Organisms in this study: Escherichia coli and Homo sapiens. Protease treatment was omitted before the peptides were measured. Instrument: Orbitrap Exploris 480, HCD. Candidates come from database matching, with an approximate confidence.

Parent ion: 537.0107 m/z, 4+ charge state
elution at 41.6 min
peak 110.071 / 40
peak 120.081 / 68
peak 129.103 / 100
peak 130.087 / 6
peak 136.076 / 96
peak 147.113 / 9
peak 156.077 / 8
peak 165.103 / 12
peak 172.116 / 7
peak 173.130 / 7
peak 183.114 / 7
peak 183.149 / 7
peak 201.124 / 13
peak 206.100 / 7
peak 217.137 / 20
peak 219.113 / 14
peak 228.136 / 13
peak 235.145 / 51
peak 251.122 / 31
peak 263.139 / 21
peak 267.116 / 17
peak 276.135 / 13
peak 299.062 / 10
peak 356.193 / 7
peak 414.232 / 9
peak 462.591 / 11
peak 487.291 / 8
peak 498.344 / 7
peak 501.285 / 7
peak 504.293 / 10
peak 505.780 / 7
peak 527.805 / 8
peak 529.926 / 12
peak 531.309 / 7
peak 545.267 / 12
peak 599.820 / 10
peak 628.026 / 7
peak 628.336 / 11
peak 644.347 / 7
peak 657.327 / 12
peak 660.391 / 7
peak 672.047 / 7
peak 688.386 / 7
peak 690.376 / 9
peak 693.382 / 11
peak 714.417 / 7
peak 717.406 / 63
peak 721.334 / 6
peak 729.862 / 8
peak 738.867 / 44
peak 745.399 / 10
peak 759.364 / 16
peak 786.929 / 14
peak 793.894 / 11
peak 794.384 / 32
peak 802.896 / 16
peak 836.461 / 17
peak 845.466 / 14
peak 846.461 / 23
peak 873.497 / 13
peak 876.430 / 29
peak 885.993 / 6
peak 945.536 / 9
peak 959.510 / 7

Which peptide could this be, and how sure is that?
VYMFQYDSTHGKFHGTVK
Probability: 99%

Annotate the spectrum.
- immonium H, 110.071
- immonium F, 120.081
- y1-H2O, 129.103
- y1-NH3, 130.087
- immonium Y, 136.076
- y1, 147.113
- TV-CO internal, 173.130
- TV-H2O internal, 183.114
- TV internal, 201.124
- a2, 235.145
- b2, 263.139
- FQ internal, 276.135
- y9^2, 505.780
- y11^2, 599.820
- y13-H2O^2, 729.862
- y13^2, 738.867
- y14-H2O^2, 793.894
- y14-NH3^2, 794.384
- y14^2, 802.896
- y8, 873.497
- y15^2, 876.430

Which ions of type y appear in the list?
y1, y8, y9, y11, y13, y14 and y15.